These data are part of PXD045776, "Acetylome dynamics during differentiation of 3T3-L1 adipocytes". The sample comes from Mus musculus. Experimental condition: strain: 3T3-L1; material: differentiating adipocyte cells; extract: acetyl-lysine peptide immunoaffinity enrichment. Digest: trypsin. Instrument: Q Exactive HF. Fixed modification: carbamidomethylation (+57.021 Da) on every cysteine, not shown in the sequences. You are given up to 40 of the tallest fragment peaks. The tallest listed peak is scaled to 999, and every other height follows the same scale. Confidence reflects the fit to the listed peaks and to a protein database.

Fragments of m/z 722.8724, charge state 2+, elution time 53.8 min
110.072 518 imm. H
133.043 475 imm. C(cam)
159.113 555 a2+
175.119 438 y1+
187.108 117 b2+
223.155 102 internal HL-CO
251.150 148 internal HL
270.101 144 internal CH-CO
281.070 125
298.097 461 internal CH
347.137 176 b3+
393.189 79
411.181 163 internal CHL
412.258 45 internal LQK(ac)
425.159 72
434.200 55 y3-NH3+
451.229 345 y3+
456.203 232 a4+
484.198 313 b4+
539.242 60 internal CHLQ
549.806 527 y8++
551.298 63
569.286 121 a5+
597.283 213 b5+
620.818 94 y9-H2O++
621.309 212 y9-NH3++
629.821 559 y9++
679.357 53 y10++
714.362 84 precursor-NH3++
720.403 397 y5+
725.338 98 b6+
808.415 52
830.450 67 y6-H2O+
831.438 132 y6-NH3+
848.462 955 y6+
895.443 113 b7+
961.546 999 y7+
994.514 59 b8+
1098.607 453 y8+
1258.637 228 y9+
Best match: SVCHLQK(ac)VFER
Match probability: 99%
Lower-ranked matches: nothing close
Monoisotopic mass: 1443.7293 Da | Precursor mass error: +0.7 ppm | Share of listed intensity explained: 96% | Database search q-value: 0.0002 | Taxon: Mus musculus | Measured neutral mass: 1443.730 Da | Residues the ladder does not order: F9-E10